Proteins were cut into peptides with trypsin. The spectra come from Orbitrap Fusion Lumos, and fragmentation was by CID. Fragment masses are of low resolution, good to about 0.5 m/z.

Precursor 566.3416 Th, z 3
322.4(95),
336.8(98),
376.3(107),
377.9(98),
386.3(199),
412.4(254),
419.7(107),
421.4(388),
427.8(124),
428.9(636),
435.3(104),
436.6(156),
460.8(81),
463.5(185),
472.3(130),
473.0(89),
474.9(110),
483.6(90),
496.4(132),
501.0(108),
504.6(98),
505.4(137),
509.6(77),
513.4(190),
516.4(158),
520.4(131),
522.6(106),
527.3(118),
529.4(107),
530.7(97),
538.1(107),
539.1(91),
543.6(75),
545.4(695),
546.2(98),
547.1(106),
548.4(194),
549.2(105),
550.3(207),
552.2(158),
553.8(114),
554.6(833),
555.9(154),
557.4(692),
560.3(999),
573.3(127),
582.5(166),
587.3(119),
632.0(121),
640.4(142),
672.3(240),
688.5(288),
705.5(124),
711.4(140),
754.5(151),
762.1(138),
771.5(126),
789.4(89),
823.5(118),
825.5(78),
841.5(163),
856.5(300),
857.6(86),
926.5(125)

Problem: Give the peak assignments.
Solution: y4 516.4, y5 587.3, y6 688.5, y8 856.5, y8++ 428.9, y9++ 472.3, y10++ 529.4, b3 527.3, b4 640.4, b5 754.5, b6 841.5, b6++ 421.4, b8++ 505.4, b9++ 555.9, b12++ 705.5, b13++ 762.1, b3-H2O 509.6, b6-H2O 823.5, precursor-H2O+++ 560.3, y8 isotope 857.6

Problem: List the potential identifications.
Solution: (tmt)-ILAINSPATAEVIR
Reliability: 99%

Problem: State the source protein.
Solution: Aldehyde oxidase 3 (Aox3, Q5QE80), residues 1294 to 1307.

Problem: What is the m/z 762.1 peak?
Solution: m/z 762.1 corresponds to b13++, i.e. the first 13 residues (ILAINSPATAEVI), charge 2+.

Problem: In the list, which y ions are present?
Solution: y4, y5, y6, y8, y9 and y10.